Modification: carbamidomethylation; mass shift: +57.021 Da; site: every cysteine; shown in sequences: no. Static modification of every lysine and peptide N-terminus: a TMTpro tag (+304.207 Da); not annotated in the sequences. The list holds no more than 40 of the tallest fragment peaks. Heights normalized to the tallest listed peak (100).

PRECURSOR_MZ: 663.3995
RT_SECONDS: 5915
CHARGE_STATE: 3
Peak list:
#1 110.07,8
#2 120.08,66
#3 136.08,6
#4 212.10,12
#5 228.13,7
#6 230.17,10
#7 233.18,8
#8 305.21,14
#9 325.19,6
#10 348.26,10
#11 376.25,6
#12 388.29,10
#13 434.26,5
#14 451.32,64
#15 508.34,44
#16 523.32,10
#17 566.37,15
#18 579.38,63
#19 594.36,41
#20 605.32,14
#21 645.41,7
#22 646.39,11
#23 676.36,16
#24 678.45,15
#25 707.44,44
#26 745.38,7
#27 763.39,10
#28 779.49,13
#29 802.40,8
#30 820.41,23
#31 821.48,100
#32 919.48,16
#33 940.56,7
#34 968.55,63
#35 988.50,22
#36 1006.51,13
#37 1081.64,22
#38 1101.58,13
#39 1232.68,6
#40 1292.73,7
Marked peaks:
m/z 451.32: y1
m/z 508.34: y2
m/z 579.38: y3
m/z 678.45: y4
m/z 779.49: y5
m/z 376.25: b1
m/z 523.32: b2
m/z 594.36: b3
m/z 707.44: b4
m/z 821.48: b5
m/z 968.55: b6
m/z 1081.64: b7
m/z 1292.73: b9-H2O
m/z 348.26: a1
m/z 566.37: a3
m/z 940.56: a6
m/z 228.13: internal LN
m/z 120.08: immonium F
m/z 305.21: tag ion
Match: AFALNFLQTVAGK, secure, 99%
Modified residues: only the fixed ones; Chemical formula: C81[13C]14H152N18[15N]4O23; Calculated monoisotopic mass: 1987.1752 Da; Share of listed intensity explained: 73%; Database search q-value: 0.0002; Species: Rattus norvegicus; Measured neutral mass: 1987.177 Da; Order not fixed by the main ion series: none

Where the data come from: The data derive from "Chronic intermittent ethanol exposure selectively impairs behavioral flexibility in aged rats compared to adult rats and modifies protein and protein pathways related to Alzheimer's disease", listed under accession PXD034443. Sample source (organism): Rattus norvegicus. Sample conditions: material: hippocampus; time: aged (70 weeks old at start); tmt mix: ethanol gavage and water gavage rats; fraction: 9. Digested with trypsin. Spectrometer: Q Exactive HF.